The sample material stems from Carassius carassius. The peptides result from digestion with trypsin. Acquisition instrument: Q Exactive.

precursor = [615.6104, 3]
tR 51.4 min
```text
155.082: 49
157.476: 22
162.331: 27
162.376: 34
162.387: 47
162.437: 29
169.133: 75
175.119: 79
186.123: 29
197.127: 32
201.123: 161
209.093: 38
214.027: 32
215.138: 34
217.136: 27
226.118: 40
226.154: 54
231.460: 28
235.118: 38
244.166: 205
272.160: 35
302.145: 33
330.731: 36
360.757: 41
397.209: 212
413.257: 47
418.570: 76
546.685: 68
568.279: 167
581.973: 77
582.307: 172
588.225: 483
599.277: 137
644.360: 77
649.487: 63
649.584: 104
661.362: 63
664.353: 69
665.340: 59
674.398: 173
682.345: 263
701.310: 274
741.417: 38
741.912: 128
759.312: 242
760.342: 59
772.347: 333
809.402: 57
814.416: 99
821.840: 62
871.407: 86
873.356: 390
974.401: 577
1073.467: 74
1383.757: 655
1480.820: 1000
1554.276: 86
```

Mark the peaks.
* 397.209 = y3 +SYK
* 599.277 = y5 +AM
* 759.312 = y6 +C[Carbamidomethyl]
* 873.356 = y7 +N
* 974.401 = y8 +T
* 1073.467 = y9 +V
* 588.225 = b5
* 701.310 = b6 +I
* 772.347 = b7 +A
* 871.407 = b8 +V
* 226.118 = b2-H2O
* 272.160 = internal-AVT

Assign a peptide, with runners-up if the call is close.
DKDNDIAVTNC[Carbamidomethyl]AMSYK (confidence 0.99)

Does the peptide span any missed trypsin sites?
Missed after K2; count 1.